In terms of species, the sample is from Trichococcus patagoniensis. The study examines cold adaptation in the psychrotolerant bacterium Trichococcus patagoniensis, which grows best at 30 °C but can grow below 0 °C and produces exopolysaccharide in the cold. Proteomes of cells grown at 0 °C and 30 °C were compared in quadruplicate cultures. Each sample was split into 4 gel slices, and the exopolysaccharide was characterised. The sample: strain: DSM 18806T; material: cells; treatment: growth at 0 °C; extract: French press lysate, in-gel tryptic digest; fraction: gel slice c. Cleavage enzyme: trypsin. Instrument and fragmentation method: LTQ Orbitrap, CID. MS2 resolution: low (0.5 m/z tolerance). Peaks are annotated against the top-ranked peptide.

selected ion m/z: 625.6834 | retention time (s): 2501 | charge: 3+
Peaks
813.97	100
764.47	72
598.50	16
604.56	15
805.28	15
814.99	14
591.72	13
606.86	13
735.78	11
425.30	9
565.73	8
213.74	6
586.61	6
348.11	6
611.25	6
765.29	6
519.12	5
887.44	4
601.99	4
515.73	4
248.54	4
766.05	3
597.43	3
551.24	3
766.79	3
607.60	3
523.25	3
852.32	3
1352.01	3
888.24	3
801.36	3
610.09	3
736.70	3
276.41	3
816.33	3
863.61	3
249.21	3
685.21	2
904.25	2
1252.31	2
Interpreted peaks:
519.12 → y4
515.73 → y10^2
764.47 → y15^2
813.97 → y16^2
887.44 → y17^2
249.21 → b2
348.11 → b3
735.78 → b15^2 or y14^2
805.28 → y16-H2O^2 or y16-NH3^2
Proposed sequence: TM(ox)VGTLLLAAAGLKNEEK
Match confidence: 99%
Elemental formula: C81H143N21O27S | Error: +5.4 ppm | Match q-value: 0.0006 | Organism: Trichococcus patagoniensis